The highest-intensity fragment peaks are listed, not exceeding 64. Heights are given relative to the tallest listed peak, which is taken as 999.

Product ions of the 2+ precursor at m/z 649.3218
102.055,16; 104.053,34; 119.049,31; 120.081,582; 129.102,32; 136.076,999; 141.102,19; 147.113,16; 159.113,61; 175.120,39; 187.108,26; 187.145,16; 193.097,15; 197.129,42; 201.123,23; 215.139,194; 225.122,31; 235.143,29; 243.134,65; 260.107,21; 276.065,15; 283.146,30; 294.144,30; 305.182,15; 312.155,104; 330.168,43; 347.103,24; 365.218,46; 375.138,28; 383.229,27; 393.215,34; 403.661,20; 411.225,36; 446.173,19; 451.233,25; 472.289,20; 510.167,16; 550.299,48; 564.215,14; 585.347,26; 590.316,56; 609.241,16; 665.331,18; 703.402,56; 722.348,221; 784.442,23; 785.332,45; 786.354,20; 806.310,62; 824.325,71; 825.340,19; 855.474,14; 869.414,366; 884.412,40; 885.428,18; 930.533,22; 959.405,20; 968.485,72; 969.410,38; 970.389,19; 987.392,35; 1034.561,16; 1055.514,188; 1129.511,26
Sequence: ELSVFGDVFER, 99%
Modifications: none | Formula: C59H88N14O19 | Theoretical neutral mass: 1296.6350 Da | Precursor error: -4.6 ppm | Backbone bonds with an ion: 8 of 10 | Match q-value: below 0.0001 | Observed mass: 1296.629 Da
Peak annotations:
175.120 y1+
451.233 y3+
550.299 y4+
665.331 y5+
722.348 y6+
869.414 y7+
968.485 y8+
1055.514 y9+
243.134 b2+
330.168 b3+
225.122 b2-H2O+
312.155 b3-H2O+
411.225 b4-H2O+
102.055 a1+
215.139 a2+
159.113 SV-CO internal
187.108 SV internal
201.123 LS internal
120.081 F immonium

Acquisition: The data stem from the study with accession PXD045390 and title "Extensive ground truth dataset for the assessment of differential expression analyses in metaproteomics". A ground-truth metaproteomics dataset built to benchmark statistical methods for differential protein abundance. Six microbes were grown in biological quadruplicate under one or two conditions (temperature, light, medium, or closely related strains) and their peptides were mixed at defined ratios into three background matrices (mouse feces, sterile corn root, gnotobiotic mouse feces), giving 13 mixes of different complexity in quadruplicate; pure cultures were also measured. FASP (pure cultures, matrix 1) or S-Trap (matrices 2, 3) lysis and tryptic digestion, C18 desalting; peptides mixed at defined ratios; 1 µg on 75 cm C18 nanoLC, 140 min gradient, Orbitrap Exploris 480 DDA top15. Proteins were subjected to digestion with trypsin. Spectra from Orbitrap Exploris 480, fragmentation method HCD.